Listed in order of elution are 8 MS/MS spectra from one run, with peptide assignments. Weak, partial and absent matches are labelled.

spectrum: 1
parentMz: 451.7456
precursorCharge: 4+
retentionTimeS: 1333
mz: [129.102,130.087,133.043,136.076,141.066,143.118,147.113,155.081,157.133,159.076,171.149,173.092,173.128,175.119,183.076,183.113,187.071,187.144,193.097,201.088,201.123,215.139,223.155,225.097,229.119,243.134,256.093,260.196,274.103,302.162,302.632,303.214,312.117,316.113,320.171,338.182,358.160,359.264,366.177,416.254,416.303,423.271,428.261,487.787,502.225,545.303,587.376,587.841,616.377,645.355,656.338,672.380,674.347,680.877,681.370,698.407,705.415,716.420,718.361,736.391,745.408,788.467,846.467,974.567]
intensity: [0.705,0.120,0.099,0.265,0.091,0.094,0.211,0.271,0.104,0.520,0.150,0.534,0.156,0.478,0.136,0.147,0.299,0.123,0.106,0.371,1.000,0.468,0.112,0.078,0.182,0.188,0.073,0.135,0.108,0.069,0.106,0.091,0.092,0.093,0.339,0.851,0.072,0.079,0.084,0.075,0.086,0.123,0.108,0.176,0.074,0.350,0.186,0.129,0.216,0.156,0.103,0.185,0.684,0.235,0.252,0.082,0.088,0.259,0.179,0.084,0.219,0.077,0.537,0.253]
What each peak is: y(1) 175.119 | y(2) 303.214 | y(3) 416.303 | y(5) 616.377 | y(6) 745.408 | y(7) 846.467 | y(8) 974.567 | y(8)^2 487.787 | y(10)^2 587.841 | y(11)^2 645.355 | y(12)^2 680.877 | b(2) 243.134 | y(13)-18^2 736.391 | a(2) 215.139 | internal ADS-18 256.093 | internal ADS 274.103 | internal EAD 316.113
Interpretation: LEAEADSIKTEAEIKR isolated at M+1 0.99
Chemical formula: C76H131N21O29 | Intensity explained: 25% | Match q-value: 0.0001

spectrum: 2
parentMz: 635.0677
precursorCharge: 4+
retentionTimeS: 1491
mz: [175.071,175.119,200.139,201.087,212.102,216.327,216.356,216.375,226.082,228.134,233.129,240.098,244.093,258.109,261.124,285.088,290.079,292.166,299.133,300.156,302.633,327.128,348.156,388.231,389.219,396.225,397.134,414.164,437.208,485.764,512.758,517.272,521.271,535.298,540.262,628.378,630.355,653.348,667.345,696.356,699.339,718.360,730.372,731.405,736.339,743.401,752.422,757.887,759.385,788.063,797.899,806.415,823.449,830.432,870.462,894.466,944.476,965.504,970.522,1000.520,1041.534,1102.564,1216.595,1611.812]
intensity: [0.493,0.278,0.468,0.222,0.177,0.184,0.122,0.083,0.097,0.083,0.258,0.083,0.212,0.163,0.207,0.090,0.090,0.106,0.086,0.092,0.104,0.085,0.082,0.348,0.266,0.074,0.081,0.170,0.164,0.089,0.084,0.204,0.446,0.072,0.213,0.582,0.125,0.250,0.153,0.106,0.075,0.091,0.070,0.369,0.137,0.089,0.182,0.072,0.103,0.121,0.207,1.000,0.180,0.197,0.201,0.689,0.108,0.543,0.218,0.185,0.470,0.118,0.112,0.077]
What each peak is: y(1) 175.119 | y(4) 388.231 | y(5) 517.272 | y(6) 630.355 | y(7) 731.405 | y(8) 894.466 | y(9) 965.504 | y(10) 1102.564 | y(11) 1216.595 | y(14)^2 757.887 | y(15) 1611.812 | y(15)^2 806.415 | y(16)^2 870.462 | y(18)^2 1000.520 | y(18)^3 667.345 | y(19)^3 696.356 | b(2) 175.071 | y(15)-17^2 797.899 | b(3)-18 244.093 | internal PY-28 233.129 | internal PY 261.124 | internal YK 292.166 | internal LEG 300.156 | internal SPY 348.156 | internal PYK 389.219 | internal PGIQ 396.225
Interpretation: SSSSTSPYKPGIQNHAYTLEGGVR isolated at M+1 0.99
Chemical formula: C109H170N32O38 | Intensity explained: 51% | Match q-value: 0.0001 | Protein match: long-chain-fatty-acid--CoA ligase (EmuJ_000078800, A0A087VXW2) | Position in protein: 49-72 | Taxon: Echinococcus multilocularis

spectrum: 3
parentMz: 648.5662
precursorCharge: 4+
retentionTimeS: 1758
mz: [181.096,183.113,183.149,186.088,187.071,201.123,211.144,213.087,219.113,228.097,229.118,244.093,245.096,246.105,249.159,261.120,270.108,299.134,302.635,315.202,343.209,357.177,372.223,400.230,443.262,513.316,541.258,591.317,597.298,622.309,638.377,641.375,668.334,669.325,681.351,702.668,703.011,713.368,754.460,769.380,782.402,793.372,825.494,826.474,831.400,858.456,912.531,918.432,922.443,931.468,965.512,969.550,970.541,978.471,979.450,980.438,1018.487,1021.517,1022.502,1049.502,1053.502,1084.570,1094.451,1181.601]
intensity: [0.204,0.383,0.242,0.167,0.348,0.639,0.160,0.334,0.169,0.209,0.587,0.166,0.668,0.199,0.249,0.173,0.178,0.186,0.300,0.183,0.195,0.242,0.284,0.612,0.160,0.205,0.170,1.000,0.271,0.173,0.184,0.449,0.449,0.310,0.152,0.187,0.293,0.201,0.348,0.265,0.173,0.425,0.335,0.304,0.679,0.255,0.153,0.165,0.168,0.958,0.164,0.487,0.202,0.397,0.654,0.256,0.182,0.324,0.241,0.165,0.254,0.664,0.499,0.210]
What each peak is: y(3) 315.202 | y(4) 372.223 | y(5) 443.262 | y(7) 769.380 | y(9) 965.512 | y(16)^2 931.468 | y(18)^2 1053.502 | y(18)^3 702.668 | b(2) 229.118 | b(4) 357.177 | y(16)-18^2 922.443 | a(2) 201.123 | internal DAG 244.093
Interpretation: LDAGQPM[+15.9949]PDYLRDHPVYYAGPAK isolated at M+1 0.90
Chemical formula: C117H172N30O35S | Intensity explained: 21% | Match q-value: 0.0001 | Protein match: fumarate hydratase (EmuJ_000256500, A0A087W2H9) | Position in protein: 427-449 | Taxon: Echinococcus multilocularis

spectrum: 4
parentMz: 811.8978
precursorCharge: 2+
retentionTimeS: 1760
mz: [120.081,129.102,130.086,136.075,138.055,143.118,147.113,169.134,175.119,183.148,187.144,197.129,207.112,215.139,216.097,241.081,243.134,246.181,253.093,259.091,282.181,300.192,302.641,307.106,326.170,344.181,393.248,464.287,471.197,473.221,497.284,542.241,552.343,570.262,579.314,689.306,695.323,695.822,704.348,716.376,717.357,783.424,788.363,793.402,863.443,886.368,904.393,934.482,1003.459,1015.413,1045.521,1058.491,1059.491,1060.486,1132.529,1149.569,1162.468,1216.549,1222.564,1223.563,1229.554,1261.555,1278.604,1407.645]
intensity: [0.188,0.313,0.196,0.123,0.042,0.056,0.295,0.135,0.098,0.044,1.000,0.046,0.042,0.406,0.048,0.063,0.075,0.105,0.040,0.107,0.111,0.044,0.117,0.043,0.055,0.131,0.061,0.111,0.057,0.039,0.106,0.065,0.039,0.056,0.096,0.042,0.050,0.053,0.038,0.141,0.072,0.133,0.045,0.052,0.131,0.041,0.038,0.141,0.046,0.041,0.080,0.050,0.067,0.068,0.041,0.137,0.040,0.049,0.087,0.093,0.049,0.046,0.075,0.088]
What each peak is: y(1) 147.113 | y(2) 246.181 | y(3) 393.248 | y(4) 464.287 | y(5) 579.314 | y(6) 716.376 | y(7) 863.443 | y(8) 934.482 | y(10) 1149.569 | y(11) 1278.604 | y(12) 1407.645 | b(2) 215.139 | b(3) 344.181 | b(4) 473.221 | b(11) 1229.554 | y(1)-18 129.102 | y(1)-17 130.086 | y(9)-17 1045.521 | y(10)-17 1132.529 | y(12)-18^2 695.323 | y(12)-17^2 695.822 | b(2)-18 197.129 | b(3)-18 326.170 | b(5)-18 542.241 | a(2) 187.144 | internal SQ 216.097 | internal EE-18 241.081 | internal LE 243.134 | internal HD 253.093 | internal EE 259.091 | internal AFHD 471.197 | immonium F 120.081
Interpretation: TLEESQAFHDAFVK isolated at M+1 0.99
Chemical formula: C73H108N18O24 | Intensity explained: 68% | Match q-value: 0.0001 | Protein match: E3 SUMO protein ligase RanBP2 (EmuJ_000906500, A0A068Y9F1) | Position in protein: 1506-1519 | Taxon: Echinococcus multilocularis

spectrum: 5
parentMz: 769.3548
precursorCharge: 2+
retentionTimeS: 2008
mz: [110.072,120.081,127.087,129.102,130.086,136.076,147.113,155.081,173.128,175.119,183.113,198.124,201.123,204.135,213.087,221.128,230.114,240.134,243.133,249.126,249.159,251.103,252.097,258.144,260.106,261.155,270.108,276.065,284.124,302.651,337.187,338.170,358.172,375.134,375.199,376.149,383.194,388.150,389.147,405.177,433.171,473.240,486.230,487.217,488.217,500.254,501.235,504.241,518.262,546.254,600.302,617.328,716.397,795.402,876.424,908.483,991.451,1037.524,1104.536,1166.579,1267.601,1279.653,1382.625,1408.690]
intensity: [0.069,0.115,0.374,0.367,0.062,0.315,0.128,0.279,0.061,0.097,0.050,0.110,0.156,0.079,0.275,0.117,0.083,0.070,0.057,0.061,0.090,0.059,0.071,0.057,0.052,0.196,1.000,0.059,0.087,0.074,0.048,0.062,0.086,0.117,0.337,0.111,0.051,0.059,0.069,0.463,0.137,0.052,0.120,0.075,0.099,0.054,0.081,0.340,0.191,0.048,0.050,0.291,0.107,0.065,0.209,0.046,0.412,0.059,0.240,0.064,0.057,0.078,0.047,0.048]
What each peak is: y(1) 147.113 | y(2) 204.135 | y(3) 261.155 | y(4) 375.199 | y(5) 504.241 | y(6) 617.328 | y(7) 716.397 | y(8) 876.424 | y(9) 991.451 | y(10) 1104.536 | y(11) 1267.601 | y(12) 1382.625 | b(2) 155.081 | b(3) 270.108 | b(4) 433.171 | b(5) 546.254 | y(1)-18 129.102 | y(1)-17 130.086 | y(4)-17 358.172 | y(5)-18 486.230 | y(5)-17 487.217 | y(6)-17 600.302 | b(3)-18 252.097 | a(2) 127.087 | a(4) 405.177 | a(5) 518.262 | internal PD 213.087 | internal IE 243.133 | internal C[+57.0215]V 260.106 | internal DC[+57.0215] 276.065 | internal DC[+57.0215]V 375.134 | internal PDY 376.149 | internal LDC[+57.0215] 389.147 | internal LDC[+57.0215]V 488.217 | immonium Y 136.076
Interpretation: GPDYLDC[+57.0215]VIENGGK isolated at M+1 0.99
Chemical formula: C65H101N17O24S | Intensity explained: 76% | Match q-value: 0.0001 | Protein match: Pyruvate kinase (EmuJ_001078100, A0A068YEU5) | Position in protein: 195-208 | Taxon: Echinococcus multilocularis

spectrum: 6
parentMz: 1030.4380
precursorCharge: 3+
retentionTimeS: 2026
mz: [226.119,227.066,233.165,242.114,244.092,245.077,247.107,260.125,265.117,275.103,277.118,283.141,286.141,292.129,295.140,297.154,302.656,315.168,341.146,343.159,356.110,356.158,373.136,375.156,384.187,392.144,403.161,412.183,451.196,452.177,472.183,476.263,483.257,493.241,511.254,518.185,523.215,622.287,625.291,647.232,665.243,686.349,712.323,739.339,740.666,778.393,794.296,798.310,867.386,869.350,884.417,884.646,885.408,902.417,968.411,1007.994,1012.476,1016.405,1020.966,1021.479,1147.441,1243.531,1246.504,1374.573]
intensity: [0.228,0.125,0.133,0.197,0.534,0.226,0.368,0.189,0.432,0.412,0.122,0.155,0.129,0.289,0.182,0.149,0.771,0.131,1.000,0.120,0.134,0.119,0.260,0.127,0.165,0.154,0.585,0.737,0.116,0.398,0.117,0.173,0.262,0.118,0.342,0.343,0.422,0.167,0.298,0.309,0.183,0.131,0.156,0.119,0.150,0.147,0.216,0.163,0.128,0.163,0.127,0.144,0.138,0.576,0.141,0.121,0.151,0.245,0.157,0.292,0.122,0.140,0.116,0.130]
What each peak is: y(10) 902.417 | b(5) 665.243 | y(3)-18 260.125 | y(4)-17 375.156 | y(10)-18 884.417 | y(10)-17 885.408 | y(11)-18 1012.476 | b(2)-18 275.103 | b(3)-18 403.161 | b(4)-18 518.185 | b(5)-18 647.232 | b(6)-18 794.296 | a(2) 265.117 | internal PAG 226.119 | internal AGD 244.092 | internal DAV 286.141 | internal QPA 297.154 | internal PAGD 341.146 | internal GDAV 343.159 | internal QDE 373.136 | internal DEF 392.144 | internal PAGDA 412.183 | internal PAGDAV 511.254
Interpretation: EYQDEFMFNDQHSSEAVQPAGDAVNSTA isolated at M+2 0.60 / anything else 0.40

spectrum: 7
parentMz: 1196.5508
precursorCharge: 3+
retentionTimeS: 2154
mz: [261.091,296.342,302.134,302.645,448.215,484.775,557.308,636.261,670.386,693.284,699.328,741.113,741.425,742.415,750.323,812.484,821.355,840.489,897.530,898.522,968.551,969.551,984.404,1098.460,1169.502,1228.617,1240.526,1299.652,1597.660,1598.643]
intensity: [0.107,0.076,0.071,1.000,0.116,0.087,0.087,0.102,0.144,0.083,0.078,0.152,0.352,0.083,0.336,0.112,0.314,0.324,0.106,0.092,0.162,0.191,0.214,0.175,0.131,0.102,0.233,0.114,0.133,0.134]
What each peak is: y(4) 448.215 | y(8) 750.323 | y(9) 821.355 | y(10) 984.404 | y(11) 1098.460 | y(12) 1169.502 | y(13) 1240.526 | y(18) 1597.660 | b(5) 557.308 | b(6) 670.386 | b(7) 741.425 | b(8) 840.489 | b(9) 897.530 | b(10) 968.551 | b(10)^2 484.775 | b(12) 1228.617 | b(13) 1299.652 | internal ME 261.091 | internal TEA 302.134 | b(10) isotope 969.551
Interpretation: RVTEALAVGAMEATESASNVGGGADAANYAGGGMGSER isolated at M+3 0.85 / anything else 0.15
Chemical formula: C144H234N46O57S2 | Intensity explained: 65% | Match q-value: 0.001 | Protein match: Aspartyl aminopeptidase (EmuJ_001083400, A0A068YIJ3) | Position in protein: 940-977 | Taxon: Echinococcus multilocularis

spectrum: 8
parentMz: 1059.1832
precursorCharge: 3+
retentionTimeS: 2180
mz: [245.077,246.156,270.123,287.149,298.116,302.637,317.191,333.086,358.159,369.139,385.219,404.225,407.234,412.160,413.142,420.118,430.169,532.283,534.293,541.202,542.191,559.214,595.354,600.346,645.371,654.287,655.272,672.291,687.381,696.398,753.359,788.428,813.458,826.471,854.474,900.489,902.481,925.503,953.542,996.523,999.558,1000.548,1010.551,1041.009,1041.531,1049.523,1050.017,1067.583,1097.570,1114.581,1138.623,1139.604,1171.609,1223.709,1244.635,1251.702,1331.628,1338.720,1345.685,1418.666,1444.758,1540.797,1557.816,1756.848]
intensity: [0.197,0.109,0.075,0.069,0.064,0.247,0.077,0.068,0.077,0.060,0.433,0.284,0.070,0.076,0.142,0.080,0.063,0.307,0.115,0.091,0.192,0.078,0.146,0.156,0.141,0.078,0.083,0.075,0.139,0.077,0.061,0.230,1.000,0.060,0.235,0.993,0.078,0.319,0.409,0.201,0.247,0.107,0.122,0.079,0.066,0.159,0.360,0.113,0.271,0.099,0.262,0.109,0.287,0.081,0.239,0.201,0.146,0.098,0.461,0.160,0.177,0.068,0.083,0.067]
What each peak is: y(2) 246.156 | y(3) 317.191 | y(4) 404.225 | y(5) 532.283 | y(6) 645.371 | y(8) 813.458 | y(8)^2 407.234 | y(9) 900.489 | y(10) 999.558 | y(11) 1114.581 | y(12) 1171.609 | y(13) 1331.628 | y(14) 1418.666 | b(3) 385.219 | b(5) 595.354 | b(6) 696.398 | b(8) 854.474 | b(9) 953.542 | b(10) 1010.551 | b(11) 1067.583 | b(11)^2 534.293 | b(12) 1138.623 | b(13) 1251.702 | b(14) 1338.720 | b(16) 1540.797 | b(18) 1756.848 | y(11)-17 1097.570 | a(13) 1223.709 | internal C[+57.0215]GD 333.086 | internal SC[+57.0215]GD 420.118
Interpretation: RLDPITSAVGGALSSDSESC[+57.0215]GDVSPALQSAAR isolated at M+1 0.99
Chemical formula: C129H216N40O51S | Intensity explained: 59% | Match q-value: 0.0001 | Protein match: Nuclear pore protein (EmuJ_000452400, A0A068Y2G4) | Position in protein: 768-799 | Taxon: Echinococcus multilocularis

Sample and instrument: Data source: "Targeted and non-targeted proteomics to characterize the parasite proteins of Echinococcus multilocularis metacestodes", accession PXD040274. The sample was sourced from Echinococcus multilocularis. The study characterises the proteome of in vitro grown Echinococcus multilocularis metacestodes, comparing vesicle tissue, vesicle fluid and conditioned culture medium, plus vesicle fluid from infected mice, and uses targeted proteomics to follow uptake of HA-tagged antigen B subunits. Vesicle tissue lysed in 8 M urea, reduced, alkylated, short SDS-PAGE, lane cut into five slices, in-gel trypsin digestion; nanoLC C18 40-min gradient on Q Exactive, data-dependent top-10 label-free acquisition. Digested with trypsin. Fragmentation was done with HCD.